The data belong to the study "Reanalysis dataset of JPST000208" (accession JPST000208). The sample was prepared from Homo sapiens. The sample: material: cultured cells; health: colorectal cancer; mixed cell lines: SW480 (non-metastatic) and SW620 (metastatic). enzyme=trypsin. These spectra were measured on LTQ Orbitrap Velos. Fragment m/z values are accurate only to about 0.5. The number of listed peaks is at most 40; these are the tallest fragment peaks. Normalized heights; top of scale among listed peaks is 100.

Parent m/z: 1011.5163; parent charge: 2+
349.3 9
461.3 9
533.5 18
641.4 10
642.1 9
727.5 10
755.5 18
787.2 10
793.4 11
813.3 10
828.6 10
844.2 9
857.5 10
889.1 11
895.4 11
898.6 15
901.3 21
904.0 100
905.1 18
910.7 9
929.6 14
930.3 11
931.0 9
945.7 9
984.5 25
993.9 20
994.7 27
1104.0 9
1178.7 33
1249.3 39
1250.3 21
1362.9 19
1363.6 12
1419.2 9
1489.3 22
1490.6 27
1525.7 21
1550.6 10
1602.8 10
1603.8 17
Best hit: NTPSFLIAC(cam)NKQDIAMAK, probability 90%
Mods: carbamidomethylation on C9 | Elemental formula: C87H144N24O27S2 | Theoretical neutral mass: 2021.0074 Da | Matched intensity: 36% | Source protein: Signal recognition particle receptor subunit beta (SRPRB, Q9Y5M8) | Position in protein: 171-188 | Observed mass: 2021.018 Da | Order taken from the database: N1-T2, P3-I7, C9-I14, M16-K18
Interpreted peaks:
349.3 9 y3
461.3 9 ?
533.5 18 ?
641.4 10 ?
642.1 9 b6-18
727.5 10 ?
755.5 18 b7-18
787.2 10 ?
793.4 11 ?
813.3 10 ?
828.6 10 ?
844.2 9 b8
857.5 10 ?
889.1 11 ?
895.4 11 ?
898.6 15 ?
901.3 21 ?
904.0 100 y16^2+
905.1 18 ?
910.7 9 ?
929.6 14 ?
930.3 11 ?
931.0 9 ?
945.7 9 ?
984.5 25 ?
993.9 20 ?
994.7 27 ?
1104.0 9 ?
1178.7 33 y10
1249.3 39 y11
1250.3 21 y11 isotope
1362.9 19 ?
1363.6 12 ?
1419.2 9 ?
1489.3 22 ?
1490.6 27 ?
1525.7 21 ?
1550.6 10 ?
1602.8 10 b14
1603.8 17 ?